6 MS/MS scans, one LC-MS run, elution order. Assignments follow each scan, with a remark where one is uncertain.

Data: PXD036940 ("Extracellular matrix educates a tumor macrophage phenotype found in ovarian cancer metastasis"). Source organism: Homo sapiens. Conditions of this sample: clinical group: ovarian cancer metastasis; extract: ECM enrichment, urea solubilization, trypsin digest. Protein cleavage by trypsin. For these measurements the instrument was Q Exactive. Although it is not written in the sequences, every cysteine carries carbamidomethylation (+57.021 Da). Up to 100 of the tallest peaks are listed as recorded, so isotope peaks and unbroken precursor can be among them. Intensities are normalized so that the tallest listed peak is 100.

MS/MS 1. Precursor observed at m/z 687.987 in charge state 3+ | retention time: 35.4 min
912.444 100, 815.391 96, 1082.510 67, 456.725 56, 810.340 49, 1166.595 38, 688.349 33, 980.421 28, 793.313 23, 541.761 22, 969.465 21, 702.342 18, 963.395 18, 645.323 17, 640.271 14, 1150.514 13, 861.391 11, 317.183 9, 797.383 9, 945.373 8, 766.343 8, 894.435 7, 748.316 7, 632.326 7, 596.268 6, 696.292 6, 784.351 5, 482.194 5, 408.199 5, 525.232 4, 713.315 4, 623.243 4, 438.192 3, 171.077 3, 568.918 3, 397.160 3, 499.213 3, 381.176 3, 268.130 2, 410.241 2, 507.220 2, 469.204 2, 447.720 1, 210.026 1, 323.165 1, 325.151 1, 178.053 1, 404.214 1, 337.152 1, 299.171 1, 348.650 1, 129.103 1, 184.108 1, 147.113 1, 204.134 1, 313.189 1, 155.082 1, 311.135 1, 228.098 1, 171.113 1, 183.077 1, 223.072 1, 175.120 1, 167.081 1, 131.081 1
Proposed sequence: GLP(ox)GPP(ox)GSNGNP(ox)GPP(ox)GPSGSP(ox)GK
Probability: 35%
Measured neutral mass: 2060.939 Da
Fragment ions: 129.103 (y1-H2O) | 147.113 (y1) | 155.082 (internal GP) | 171.077 (internal P(ox)G) | 171.113 (b2) | 204.134 (y2) | 228.098 (internal NP(ox)) | 268.130 (internal P(ox)GP) | 299.171 (y3-H2O) | 317.183 (y3) | 323.165 (y7 2+) | 325.151 (internal GPP(ox)G) | 381.176 (internal P(ox)GPP(ox)) | 404.214 (y4) | 408.199 (y9 2+) | 447.720 (y10-H2O 2+) | 456.725 (y10 2+) | 469.204 (internal PP(ox)GSN) | 499.213 (internal P(ox)GPSGS) | 525.232 (internal P(ox)GPP(ox)GS) | 541.761 (y12 2+) | 645.323 (y7) | 702.342 (y8) | 797.383 (y9-H2O) | 815.391 (y9) | 861.391 (y19 2+) | 894.435 (y10-H2O) | 912.444 (y10) | 969.465 (y11) | 1082.510 (y12) | 1150.514 (b13)

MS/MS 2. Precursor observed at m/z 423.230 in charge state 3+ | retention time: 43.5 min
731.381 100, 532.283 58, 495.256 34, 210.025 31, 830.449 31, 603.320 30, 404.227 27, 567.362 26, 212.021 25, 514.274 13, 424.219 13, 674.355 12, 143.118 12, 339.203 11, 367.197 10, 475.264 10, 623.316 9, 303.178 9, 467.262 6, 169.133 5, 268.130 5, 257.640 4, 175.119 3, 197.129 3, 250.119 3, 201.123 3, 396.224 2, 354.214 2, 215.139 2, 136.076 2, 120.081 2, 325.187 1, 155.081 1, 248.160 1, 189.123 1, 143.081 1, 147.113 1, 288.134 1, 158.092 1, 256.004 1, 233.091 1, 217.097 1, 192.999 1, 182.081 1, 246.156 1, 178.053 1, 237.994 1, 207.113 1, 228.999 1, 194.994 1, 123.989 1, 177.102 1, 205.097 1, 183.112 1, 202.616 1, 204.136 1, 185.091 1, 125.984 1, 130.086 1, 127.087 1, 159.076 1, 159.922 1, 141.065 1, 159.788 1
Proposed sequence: GIP(ox)GPVGAAGATGAR
Probability: 50%
Not ruled out: GIPGP(ox)VGAAGATGAR, probability 25%
These differ only in where the modification sits.
Measured neutral mass: 1266.668 Da
Fragment ions (first sequence): 127.087 (internal GP-CO) | 141.065 (internal TG-H2O) | 143.081 (internal AA) | 143.118 (a2) | 155.081 (internal GP) | 158.092 (y1-NH3) | 159.076 (internal TG) | 169.133 (internal PV-CO) | 175.119 (y1) | 197.129 (internal PV) | 202.616 (y4 2+) | 246.156 (y2) | 257.640 (y6-H2O 2+) | 268.130 (internal P(ox)GP) | 303.178 (y3) | 325.187 (internal PVGA) | 367.197 (internal P(ox)GPV) | 396.224 (internal PVGAA) | 404.227 (y4) | 424.219 (internal P(ox)GPVG) | 475.264 (y5) | 495.256 (internal P(ox)GPVGA) | 514.274 (y6-H2O) | 532.283 (y6) | 603.320 (y7) | 674.355 (y8) | 731.381 (y9) | 830.449 (y10)

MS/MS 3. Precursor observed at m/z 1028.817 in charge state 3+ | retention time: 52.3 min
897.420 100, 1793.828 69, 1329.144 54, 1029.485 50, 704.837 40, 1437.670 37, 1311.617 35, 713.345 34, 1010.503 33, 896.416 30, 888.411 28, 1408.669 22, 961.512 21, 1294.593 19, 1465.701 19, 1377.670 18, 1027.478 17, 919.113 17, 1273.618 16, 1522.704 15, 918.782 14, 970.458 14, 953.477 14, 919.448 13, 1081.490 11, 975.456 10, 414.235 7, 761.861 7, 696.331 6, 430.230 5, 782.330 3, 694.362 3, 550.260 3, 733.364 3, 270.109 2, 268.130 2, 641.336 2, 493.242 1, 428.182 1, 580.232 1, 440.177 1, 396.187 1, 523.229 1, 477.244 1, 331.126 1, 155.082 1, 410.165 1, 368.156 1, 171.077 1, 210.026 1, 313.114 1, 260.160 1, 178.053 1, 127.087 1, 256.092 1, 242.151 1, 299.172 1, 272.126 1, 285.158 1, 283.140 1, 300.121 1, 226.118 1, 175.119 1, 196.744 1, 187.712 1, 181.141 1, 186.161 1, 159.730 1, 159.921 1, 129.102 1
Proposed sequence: GDTGPP(ox)GPQGLQGLP(ox)GTGGPP(ox)GENGKP(ox)GEP(ox)GPK
Probability: 35%
Measured neutral mass: 3083.429 Da
Fragment ions: 127.087 (internal GP-CO) | 129.102 (y1-H2O) | 155.082 (internal GP) | 171.077 (internal P(ox)G) | 226.118 (internal PQ) | 242.151 (internal LQ) | 256.092 (b3-H2O) | 268.130 (internal GPP(ox)) | 272.126 (internal P(ox)GT) | 283.140 (internal GPQ) | 299.172 (internal QGL) | 300.121 (internal P(ox)GE) | 313.114 (b4-H2O) | 331.126 (b4) | 396.187 (internal P(ox)GPQ) | 410.165 (b5-H2O) | 414.235 (y4) | 428.182 (b5) | 493.242 (internal PP(ox)GPQ) | 550.260 (internal PP(ox)GPQG) | 580.232 (b7-H2O) | 704.837 (y14 2+) | 713.345 (y7) | 761.861 (y16 2+) | 888.411 (y19-H2O 2+) | 897.420 (y19 2+) | 975.456 (b11-H2O) | 1273.618 (b14-H2O) | 1294.593 (y13-NH3) | 1311.617 (y13) | 1329.144 (y28 2+) | 1377.670 (y29 2+) | 1408.669 (y14) | 1465.701 (y15) | 1522.704 (y16) | 1793.828 (y19)

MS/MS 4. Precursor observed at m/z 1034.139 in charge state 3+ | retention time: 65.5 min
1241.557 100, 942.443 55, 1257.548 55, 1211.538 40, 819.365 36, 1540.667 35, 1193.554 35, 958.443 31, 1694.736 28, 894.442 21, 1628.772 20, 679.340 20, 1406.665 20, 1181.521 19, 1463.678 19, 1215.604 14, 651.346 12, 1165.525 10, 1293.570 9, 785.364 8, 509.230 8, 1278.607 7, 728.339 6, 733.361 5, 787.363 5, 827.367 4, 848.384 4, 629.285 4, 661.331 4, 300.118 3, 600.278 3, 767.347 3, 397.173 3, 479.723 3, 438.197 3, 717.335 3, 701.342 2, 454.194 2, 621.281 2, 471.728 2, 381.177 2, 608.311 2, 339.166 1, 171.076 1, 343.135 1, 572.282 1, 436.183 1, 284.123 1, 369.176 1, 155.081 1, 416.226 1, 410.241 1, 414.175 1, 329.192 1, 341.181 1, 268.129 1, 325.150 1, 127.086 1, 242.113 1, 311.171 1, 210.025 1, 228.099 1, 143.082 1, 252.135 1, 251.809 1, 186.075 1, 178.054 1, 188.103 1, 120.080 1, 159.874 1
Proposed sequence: GLP(ox)GPP(ox)GAP(ox)GPQGFQGPP(ox)GEP(ox)GEPGASGP(ox)MGPR
Probability: 15%
Not ruled out: GLP(ox)GP(ox)PGAP(ox)GPQGFQGPP(ox)GEP(ox)GEP(ox)GASGPMGPR, probability 15%
These differ only in where the modification sits.
Measured neutral mass: 3099.395 Da
Fragment ions (first sequence): 120.080 (Imm-F) | 127.086 (internal GP-CO) | 143.082 (internal P(ox)G-CO) | 155.081 (internal GP) | 171.076 (internal P(ox)G) | 242.113 (internal P(ox)GA) | 268.129 (internal P(ox)GP) | 284.123 (internal GEP) | 300.118 (internal P(ox)GE) | 325.150 (internal GPP(ox)G) | 329.192 (y3) | 339.166 (internal PP(ox)GA) | 341.181 (b4) | 381.177 (internal P(ox)GPP(ox)) | 397.173 (internal PP(ox)GE) | 438.197 (internal P(ox)GPP(ox)G) | 454.194 (internal P(ox)GEPG) | 471.728 (y10 2+) | 600.278 (internal P(ox)GPQGF) | 608.311 (b7) | 621.281 (y13 2+) | 651.346 (a8) | 661.331 (b8-H2O) | 679.340 (b8) | 717.335 (y7) | 819.365 (y17 2+) | 942.443 (y10) | 1211.538 (y25 2+) | 1241.557 (y13) | 1278.607 (b14) | 1406.665 (b15) | 1463.678 (b16) | 1540.667 (y16) | 1694.736 (y18)

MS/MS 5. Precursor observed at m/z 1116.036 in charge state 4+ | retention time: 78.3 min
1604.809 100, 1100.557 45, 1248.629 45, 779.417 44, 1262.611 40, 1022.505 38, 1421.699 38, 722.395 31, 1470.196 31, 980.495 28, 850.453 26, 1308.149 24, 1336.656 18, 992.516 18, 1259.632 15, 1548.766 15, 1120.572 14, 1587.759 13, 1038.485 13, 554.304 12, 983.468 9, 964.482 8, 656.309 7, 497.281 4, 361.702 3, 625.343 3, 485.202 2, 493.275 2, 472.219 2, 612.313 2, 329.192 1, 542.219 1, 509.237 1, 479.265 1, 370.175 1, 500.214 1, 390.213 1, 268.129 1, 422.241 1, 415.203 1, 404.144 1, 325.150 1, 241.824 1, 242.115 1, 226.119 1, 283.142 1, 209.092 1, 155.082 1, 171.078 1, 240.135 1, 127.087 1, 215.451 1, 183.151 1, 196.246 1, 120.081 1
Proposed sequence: VRSSQATYEIQFGHLQRPTHYN(deam)TSWDWARFEVWAHR
Probability: 35%
Not ruled out: VRSSQATYEIQFGHLQ(deam)RPTHYNTSWDWARFEVWAHR, probability 10%; VRSSQATYEIQ(deam)FGHLQRPTHYNTSWDWARFEVWAHR, probability 5%; VRSSQATYEIQFGHLQRPTHYNTSWDWARFEVWAHR with an M+1 precursor, probability 5%
Either deamidation, or the instrument picked a heavier isotope.
Measured neutral mass: 4460.115 Da
Fragment ions (first sequence): 120.081 (Imm-F) | 612.313 (b6-NH3) | 992.516 (b17-H2O 2+) | 1022.505 (b9) | 1100.557 (y8) | 1308.149 (b22 2+) | 1587.759 (b14-NH3) | 1604.809 (b14)

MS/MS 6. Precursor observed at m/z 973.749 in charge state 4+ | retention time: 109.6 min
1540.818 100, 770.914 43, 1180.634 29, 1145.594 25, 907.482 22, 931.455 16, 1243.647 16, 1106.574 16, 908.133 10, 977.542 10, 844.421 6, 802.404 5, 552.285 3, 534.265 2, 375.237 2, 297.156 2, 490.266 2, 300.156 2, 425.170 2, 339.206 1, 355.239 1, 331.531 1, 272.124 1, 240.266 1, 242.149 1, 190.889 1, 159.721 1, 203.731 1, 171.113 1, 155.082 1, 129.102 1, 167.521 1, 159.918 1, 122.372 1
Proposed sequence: GVNVTMPAQP(ox)GTPPLSSTQLQIDPSLHEFQLVDLSR with an M+3 precursor
Probability: 30%
Not ruled out: GVN(deam)VTM(ox)PAQPGTPPLSSTQLQIDPSLHEFQLVDLSR with an M+2 precursor, probability 10%
Measured neutral mass: 3890.967 Da (M+3 peak)
Fragment ions (first sequence): 129.102 (a2) | 242.149 (internal QL) | 272.124 (internal P(ox)GT) | 297.156 (internal PAQ) | 375.237 (y3) | 490.266 (y4) | 770.914 (y13 2+) | 907.482 (y24 3+) | 977.542 (y8) | 1243.647 (y10) | 1540.818 (y13)